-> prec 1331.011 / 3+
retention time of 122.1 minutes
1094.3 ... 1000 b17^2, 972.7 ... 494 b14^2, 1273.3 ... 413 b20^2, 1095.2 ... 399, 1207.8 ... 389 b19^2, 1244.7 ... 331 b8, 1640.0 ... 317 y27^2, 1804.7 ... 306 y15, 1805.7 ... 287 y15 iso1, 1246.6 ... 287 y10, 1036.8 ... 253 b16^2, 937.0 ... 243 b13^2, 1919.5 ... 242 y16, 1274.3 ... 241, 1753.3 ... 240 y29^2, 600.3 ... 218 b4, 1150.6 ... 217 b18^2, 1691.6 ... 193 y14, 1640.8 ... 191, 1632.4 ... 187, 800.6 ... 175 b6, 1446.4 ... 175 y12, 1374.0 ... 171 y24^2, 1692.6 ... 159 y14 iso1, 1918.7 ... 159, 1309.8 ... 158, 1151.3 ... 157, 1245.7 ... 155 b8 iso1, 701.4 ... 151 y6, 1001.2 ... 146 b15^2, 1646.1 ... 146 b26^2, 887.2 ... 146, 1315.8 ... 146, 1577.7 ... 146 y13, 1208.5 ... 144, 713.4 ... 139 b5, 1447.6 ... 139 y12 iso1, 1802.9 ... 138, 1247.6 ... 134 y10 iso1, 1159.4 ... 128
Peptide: [TMT6plex]-SAVLISSK[TMT6plex]PGC[Nethylmaleimide]FVAGADINMLSS[Formyl]C[Nethylmaleimide]TTPQEATR, long shot; [TMT6plex]-SAVLISSK[TMT6plex]PGC[Nethylmaleimide]FVAGADINMLSSC[Nethylmaleimide]TT[Formyl]PQEATR, long shot; [TMT6plex]-SAVLISSK[TMT6plex]PGC[Nethylmaleimide]FVAGADINMLSSC[Nethylmaleimide]T[Formyl]TPQEATR, long shot
The doubt is over which residue is modified.
Taxon: Mus musculus
Observed mass: 3990.011 Da

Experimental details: The sample material stems from Mus musculus. enzyme=trypsin. Spectra were recorded on LTQ Orbitrap Velos using CID fragmentation. Fragments were measured at unit resolution, so match them within 0.5 m/z.